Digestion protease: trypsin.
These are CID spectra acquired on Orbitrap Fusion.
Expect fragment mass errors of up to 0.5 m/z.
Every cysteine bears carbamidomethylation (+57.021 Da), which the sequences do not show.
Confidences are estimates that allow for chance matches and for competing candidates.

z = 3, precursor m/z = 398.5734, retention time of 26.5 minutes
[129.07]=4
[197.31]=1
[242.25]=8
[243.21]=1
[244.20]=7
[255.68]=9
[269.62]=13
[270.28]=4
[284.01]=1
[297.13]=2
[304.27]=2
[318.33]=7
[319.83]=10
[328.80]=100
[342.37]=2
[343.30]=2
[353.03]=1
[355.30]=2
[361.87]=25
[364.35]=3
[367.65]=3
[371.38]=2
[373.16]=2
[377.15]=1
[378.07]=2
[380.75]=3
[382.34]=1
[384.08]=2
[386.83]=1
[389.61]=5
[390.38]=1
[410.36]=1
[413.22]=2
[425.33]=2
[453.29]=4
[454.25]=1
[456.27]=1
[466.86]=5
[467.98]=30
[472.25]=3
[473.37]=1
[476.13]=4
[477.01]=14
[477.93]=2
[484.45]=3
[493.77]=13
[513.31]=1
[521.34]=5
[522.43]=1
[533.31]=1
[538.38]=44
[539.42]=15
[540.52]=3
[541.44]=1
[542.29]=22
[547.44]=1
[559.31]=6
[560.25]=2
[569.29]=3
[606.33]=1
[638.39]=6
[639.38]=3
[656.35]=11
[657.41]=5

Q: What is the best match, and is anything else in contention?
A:
* LKPAGAPSVEPK | 0.99

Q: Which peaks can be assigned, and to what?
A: 129.07 is y1-H2O, 242.25 is b2, 244.20 is y2, 269.62 is b6^2, 318.33 is b7^2, 319.83 is y6-H2O^2, 328.80 is y6^2, 361.87 is b8^2, 364.35 is y7^2, 467.98 is y10-H2O^2, 472.25 is y4, 477.01 is y10^2, 521.34 is b6-NH3, 522.43 is b6-NH3 M+1, 538.38 is b6, 539.42 is b6 M+1, 542.29 is y5-NH3, 559.31 is y5, 560.25 is y5 M+1, 638.39 is y6-H2O, 656.35 is y6, 657.41 is y6 M+1

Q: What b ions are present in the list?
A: b2, b6, b7 and b8.